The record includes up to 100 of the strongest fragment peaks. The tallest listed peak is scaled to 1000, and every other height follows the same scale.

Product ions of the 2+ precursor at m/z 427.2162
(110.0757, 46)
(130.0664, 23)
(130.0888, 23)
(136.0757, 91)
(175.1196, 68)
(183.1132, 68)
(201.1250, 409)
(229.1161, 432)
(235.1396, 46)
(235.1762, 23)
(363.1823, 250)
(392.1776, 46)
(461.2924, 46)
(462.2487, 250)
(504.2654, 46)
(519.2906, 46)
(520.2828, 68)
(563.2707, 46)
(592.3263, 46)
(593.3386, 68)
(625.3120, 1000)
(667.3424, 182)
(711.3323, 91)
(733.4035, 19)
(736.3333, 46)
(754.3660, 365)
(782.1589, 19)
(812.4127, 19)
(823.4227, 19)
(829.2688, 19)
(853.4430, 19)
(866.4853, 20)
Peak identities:
- 175.1196: y1
- 363.1823: y3
- 462.2487: y4
- 625.3120: y5
- 754.3660: y6
- 229.1161: b2
- 392.1776: b3
- 736.3333: y6-H2O
- 201.1250: a2
- 136.0757: imm(Y)
Putative peptide: VEYVGMR
Probability: 99%
Could also be: none
Modified residues: none
Chemical formula: C37H60N10O11S
Calculated monoisotopic mass: 852.4164 Da
Intensity explained: 75%
Cleavages seen: 5 of 6
From protein: Uncharacterized protein LOC101492899 isoform X1 (LOC101492899, A0A1S2YH04)
Protein positions: 233-239
Protein's organism: Cicer arietinum

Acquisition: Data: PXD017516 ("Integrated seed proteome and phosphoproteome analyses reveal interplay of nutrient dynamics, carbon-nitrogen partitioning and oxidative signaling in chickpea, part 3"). Sample from Cicer arietinum. Proteins were digested with trypsin. Measurements were performed with TripleTOF 6600 as the instrument.